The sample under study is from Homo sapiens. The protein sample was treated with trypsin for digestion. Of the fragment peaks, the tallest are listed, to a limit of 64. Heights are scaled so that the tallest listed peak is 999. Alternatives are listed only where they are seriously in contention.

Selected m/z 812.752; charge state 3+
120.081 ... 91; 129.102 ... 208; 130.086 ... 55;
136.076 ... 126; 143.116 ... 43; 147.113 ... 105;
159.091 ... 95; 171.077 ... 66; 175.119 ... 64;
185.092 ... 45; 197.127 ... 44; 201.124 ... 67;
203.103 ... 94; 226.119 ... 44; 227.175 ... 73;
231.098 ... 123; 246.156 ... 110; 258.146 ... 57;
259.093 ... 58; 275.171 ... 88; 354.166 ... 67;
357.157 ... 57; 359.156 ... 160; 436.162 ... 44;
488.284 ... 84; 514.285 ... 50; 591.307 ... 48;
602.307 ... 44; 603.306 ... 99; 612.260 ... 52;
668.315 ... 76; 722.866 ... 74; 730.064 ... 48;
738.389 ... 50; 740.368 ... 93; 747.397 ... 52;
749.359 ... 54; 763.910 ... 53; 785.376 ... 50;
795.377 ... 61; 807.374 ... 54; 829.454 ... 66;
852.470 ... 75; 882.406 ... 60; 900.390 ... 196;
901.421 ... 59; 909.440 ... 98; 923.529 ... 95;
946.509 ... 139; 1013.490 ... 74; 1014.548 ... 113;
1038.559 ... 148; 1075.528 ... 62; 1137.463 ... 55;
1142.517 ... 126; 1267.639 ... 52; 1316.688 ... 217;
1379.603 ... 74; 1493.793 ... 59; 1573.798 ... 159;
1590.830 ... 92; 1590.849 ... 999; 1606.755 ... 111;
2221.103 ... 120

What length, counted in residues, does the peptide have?
A total of 21 residues.

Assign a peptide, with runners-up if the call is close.
TEQWSTLPPETKDHAVDLIQK
Confidence: very high, 99%
Alternative assignments: none

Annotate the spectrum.
129.102 is y1-H2O, 130.086 is y1-NH3, 147.113 is y1, 159.091 is imm W, 203.103 is a2, 227.175 is int(LI), 231.098 is b2, 258.146 is y2-NH3, 275.171 is y2, 359.156 is b3, 738.389 is y13-H2O^2, 747.397 is y13^2, 852.470 is y15^2, 923.529 is y8, 946.509 is y17^2, 1038.559 is y9, 1493.793 is y13, 1590.849 is y14

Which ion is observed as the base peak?
The peak at m/z 1590.849 comes from y14, that is, the last 14 residues (PPETKDHAVDLIQK), charge 1+.